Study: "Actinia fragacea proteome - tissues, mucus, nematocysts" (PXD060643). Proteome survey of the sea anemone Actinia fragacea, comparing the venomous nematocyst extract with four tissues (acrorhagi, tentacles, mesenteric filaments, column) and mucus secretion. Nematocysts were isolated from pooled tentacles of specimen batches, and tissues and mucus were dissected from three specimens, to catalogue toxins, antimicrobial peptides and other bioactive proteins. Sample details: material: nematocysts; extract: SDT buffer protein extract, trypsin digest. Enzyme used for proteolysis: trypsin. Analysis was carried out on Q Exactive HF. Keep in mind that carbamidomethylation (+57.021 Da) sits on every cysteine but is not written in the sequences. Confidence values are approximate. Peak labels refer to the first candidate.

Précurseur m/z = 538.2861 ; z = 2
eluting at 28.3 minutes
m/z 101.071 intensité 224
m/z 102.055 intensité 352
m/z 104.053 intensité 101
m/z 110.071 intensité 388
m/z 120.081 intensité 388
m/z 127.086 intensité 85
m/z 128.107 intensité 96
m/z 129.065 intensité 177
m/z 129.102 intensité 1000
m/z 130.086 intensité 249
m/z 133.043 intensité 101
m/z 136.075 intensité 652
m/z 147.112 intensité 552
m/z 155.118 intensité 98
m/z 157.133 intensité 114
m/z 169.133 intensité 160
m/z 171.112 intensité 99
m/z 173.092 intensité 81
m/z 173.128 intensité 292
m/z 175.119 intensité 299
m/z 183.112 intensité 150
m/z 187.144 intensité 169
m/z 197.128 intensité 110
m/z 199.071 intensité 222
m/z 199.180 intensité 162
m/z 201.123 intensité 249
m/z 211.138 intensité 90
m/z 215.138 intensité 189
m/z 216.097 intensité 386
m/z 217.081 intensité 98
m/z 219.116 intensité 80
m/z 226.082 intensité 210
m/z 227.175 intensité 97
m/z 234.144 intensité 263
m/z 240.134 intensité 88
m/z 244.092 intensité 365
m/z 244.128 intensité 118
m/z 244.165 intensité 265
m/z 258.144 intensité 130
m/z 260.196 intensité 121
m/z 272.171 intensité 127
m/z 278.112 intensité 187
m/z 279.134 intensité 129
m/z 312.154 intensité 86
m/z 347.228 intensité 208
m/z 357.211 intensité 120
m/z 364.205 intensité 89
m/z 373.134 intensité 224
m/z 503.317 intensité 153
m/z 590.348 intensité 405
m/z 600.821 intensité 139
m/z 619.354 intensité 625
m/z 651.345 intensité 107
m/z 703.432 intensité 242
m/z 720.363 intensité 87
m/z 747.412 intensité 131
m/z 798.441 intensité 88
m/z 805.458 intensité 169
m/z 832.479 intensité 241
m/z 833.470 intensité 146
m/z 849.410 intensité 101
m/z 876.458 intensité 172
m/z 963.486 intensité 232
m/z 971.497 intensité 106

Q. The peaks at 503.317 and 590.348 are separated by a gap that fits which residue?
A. gap=87.031; residue=serine (S); residue mass=87.032

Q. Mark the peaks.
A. y1 +K = 147.112; y2 +S = 234.144; y3 +I = 347.228; y5 +GV = 503.317; y6 +S = 590.348; y7 +I = 703.432; y8 +E = 832.479; b2 +NE = 244.092; b3 +E = 373.134; y1-H2O = 129.102; y1-NH3 = 130.086; b2-H2O = 226.082; a2 = 216.097; int ISG-H2O = 240.134; int SGV = 244.128; int ISG = 258.144; int ISGV = 357.211; immonium E = 102.055

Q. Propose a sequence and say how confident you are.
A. NEEISGVISK (high)

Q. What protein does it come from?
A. Tumor susceptibility gene 101 protein-like isoform X1 (LOC116298596, A0A6P8I4Z5, Actinia tenebrosa), residues 332 to 341.

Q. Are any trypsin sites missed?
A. None.